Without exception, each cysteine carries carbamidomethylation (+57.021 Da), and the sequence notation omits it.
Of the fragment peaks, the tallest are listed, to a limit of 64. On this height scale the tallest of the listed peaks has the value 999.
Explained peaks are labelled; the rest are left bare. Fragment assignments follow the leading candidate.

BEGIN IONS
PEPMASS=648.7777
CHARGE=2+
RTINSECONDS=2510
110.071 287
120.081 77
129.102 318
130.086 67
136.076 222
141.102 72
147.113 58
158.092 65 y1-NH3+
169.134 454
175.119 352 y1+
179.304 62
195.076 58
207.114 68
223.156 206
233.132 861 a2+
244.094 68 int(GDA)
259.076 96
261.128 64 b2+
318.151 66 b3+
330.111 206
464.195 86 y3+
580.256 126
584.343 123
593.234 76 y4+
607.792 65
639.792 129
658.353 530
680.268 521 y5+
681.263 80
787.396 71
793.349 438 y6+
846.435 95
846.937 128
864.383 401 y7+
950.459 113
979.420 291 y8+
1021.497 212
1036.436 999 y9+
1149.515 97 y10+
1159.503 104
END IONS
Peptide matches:
* M[Oxidation]IGDALSECER, fairly high, 90%
Calculated monoisotopic mass: 1295.5486 Da
Error: -6.0 ppm
Share of listed intensity explained: 52%
Cleavages seen: 9 of 10

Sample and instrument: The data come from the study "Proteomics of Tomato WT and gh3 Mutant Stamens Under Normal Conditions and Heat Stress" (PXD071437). The origin of the sample is Solanum lycopersicum. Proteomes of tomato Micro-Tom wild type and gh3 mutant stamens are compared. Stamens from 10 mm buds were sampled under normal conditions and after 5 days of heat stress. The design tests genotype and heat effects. Recorded for this sample: strain: Micro-Tom; material: stamens from 10 mm floral buds. Protease for the digest: trypsin. The measurements were made on Q Exactive.